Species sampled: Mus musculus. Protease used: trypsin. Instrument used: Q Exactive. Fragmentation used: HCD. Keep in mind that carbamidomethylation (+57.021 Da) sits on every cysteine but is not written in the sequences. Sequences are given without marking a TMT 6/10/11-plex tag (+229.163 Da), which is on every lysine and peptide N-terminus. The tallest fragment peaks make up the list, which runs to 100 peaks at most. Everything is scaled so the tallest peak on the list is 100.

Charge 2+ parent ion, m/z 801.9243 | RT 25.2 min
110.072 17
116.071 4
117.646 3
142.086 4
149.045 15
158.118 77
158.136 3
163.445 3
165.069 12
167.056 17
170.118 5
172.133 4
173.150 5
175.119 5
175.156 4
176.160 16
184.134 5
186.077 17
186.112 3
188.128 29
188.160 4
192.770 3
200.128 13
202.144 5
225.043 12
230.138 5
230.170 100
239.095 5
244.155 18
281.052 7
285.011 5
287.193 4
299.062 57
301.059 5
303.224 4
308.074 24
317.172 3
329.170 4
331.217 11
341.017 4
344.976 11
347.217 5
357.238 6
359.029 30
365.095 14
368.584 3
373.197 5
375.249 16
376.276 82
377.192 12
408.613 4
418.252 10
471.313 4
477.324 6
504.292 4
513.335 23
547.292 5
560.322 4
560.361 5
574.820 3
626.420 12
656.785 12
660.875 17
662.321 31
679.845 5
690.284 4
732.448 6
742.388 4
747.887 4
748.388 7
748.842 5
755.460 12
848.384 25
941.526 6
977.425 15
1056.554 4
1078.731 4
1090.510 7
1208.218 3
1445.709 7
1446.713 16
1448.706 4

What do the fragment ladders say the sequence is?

The precursor m/z of 801.9243 at charge 2+ translates to a neutral mass of 1601.834 Da.

y ladder from the C-terminus, baseline water + proton = 19.018:
y1 376.276: +357.258 = K(+229.16)
y2 513.335: +137.059 = H
y3 626.420: +113.085 = L/I
y4 755.460: +129.040 = E
y 941.526: +186.066 = a gap that could be W, or A + D, or E + G
y 1056.554: +115.028 = D
Subtracting the last y ion from MH+: 546.29 = a gap that could be M + W, after taking off the terminal +229.16

From a start of one proton (1.007), the b ions read from the N-terminal end:
b1 331.217: +330.210 = T with the terminal +229.16
b2 418.252: +87.035 = S
b3 547.292: +129.040 = E
b4 662.321: +115.029 = D
b 848.384: +186.063 = a gap that could be W, or A + D, or E + G
b 977.425: +129.041 = E
b 1090.510: +113.085 = L/I
Gap between the last b ion and the whole peptide (MH+, less water): 494.32 = a gap that could be H + K(+229.16)

The steps fix TSED{186.063}ELHK, where a mass stands for residues that they leave open. Read L as L or I.

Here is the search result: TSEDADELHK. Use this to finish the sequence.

The gap of 186.063 is AD, calculated 186.064.
Calculated mass 1601.830 Da; observed 1601.834 Da.

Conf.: high
Assignments:
376.28  y1
513.34  y2
626.42  y3
755.46  y4
941.53  y6
1056.55  y7
331.22  b1
418.25  b2
547.29  b3
662.32  b4
848.38  b6
977.43  b7
1090.51  b8
303.22  a1
110.07  immonium H
230.17  tag ion